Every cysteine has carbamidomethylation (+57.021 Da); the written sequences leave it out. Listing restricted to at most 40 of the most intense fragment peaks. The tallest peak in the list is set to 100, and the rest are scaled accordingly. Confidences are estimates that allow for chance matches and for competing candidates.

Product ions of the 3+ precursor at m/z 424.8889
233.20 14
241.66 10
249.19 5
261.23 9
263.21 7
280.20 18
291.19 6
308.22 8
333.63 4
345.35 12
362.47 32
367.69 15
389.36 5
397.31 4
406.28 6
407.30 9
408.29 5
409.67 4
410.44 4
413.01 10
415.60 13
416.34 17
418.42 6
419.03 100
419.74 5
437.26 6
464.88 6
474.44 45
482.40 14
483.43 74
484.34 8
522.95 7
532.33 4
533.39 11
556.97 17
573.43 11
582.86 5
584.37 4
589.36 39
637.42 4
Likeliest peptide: CFELGALHGLR, 99%
Modified residues: only the fixed ones
Chemical formula: C56H89N17O15S
Calculated monoisotopic mass: 1271.6445 Da
Residues the ladder does not order: G5-L7, G9-R11
Matched peaks:
233.20 14 n/a
241.66 10 n/a
249.19 5 n/a
261.23 9 n/a
263.21 7 n/a
280.20 18 a(2)
291.19 6 n/a
308.22 8 b(2)
333.63 4 n/a
345.35 12 y(3)
362.47 32 y(7)^2
367.69 15 n/a
389.36 5 n/a
397.31 4 n/a
406.28 6 n/a
407.30 9 n/a
408.29 5 n/a
409.67 4 n/a
410.44 4 n/a
413.01 10 n/a
415.60 13 n/a
416.34 17 n/a
418.42 6 n/a
419.03 100 n/a
419.74 5 n/a
437.26 6 b(3)
464.88 6 b(8)^2
474.44 45 n/a
482.40 14 y(4)
483.43 74 y(9)^2
484.34 8 n/a
522.95 7 n/a
532.33 4 b(4)-18
533.39 11 n/a
556.97 17 y(10)^2
573.43 11 n/a
582.86 5 n/a
584.37 4 n/a
589.36 39 b(5)-18
637.42 4 n/a

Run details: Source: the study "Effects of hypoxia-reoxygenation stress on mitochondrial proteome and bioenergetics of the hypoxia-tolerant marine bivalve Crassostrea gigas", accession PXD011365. The sample was taken from Magallana gigas. Sample details: material: gill mitochondria; extract: phosphoprotein-enriched mitochondrial proteins. Protease used: trypsin. Expect fragment mass errors of up to 0.5 m/z.